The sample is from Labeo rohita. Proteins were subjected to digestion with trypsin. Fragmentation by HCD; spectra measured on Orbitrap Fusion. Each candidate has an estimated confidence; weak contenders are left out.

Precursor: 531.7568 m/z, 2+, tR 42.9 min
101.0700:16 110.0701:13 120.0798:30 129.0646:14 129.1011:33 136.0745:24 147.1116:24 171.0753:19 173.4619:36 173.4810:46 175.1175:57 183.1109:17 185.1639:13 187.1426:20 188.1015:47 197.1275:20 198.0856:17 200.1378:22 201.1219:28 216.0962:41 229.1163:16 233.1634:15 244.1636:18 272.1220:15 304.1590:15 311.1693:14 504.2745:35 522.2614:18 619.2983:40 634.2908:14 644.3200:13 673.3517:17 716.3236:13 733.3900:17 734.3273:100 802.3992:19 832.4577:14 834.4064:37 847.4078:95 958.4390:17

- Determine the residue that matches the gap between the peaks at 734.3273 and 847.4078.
  With a residue mass of 113.0841, leucine or isoleucine (L/I) matches the gap of 113.0805.

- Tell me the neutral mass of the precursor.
  1061.499 Da, i.e. (m/z − 1.00728) × 2.

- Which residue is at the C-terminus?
  R = arginine.

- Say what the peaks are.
  - 175.1175: y_1 +R
- 504.2745: y_4 +TLD
- 619.2983: y_5 +D
- 734.3273: y_6 +D
- 847.4078: y_7 +L
- 216.0962: b_2 +NT
- 198.0856: b_2-H2O
- 311.1693: b_3-H2O
- 188.1015: a_2
- 201.1219: internal LD-CO
- 229.1163: internal LD

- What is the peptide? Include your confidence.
  NTLDDTLDR
Certainty: 0.99

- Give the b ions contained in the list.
  b2.

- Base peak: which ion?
  Peak m/z 734.3273 -> y_6: the last 6 residues (DDTLDR), charge 1+.

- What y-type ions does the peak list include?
  y1, y4, y5, y6 and y7.